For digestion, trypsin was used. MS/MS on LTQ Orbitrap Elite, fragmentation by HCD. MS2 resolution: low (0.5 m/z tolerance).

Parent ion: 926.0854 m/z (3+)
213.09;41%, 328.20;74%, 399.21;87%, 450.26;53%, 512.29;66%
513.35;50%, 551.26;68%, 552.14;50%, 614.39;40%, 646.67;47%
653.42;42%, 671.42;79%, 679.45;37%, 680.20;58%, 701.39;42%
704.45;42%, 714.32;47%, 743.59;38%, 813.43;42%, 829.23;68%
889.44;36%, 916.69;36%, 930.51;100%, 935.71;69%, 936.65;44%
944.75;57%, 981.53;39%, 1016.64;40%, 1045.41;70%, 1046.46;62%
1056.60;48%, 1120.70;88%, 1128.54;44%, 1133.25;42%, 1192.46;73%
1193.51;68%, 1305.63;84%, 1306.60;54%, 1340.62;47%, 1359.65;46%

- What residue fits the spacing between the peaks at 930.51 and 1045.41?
  The gap comes to 114.90. The residue that fits is aspartate (D), residue mass 115.03.

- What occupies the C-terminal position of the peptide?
  It is arginine (R).

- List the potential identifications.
  IVDAIFDDPNGNSIIM[+15.9949]DTDYTGM[+15.9949]AR - 99%

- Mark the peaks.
  450.26 -> y4 | 551.26 -> y5 | 714.32 -> y6 | 829.23 -> y7 | 930.51 -> y8 | 1045.41 -> y9 | 1192.46 -> y10 | 1305.63 -> y11 | 653.42 -> y11²⁺ | 944.75 -> y17²⁺ | 1133.25 -> y20²⁺ | 213.09 -> b2 | 328.20 -> b3 | 399.21 -> b4 | 512.29 -> b5 | 889.44 -> b8 | 680.20 -> b13²⁺ | 1193.51 -> y10 M+1 | 1306.60 -> y11 M+1

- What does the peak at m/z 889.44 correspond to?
  The signal at m/z 889.44 corresponds to b8, namely the first 8 residues (IVDAIFDD), charge 1+.

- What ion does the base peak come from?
  The annotation at m/z 930.51 is y8, which stands for the last 8 residues (TDYTGMAR), charge 1+.

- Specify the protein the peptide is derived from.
  Putative outer membrane protein (Ccel_1549, B8I275, Ruminiclostridium cellulolyticum), residues 597 to 621.

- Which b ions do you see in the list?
  b2, b3, b4, b5, b8 and b13.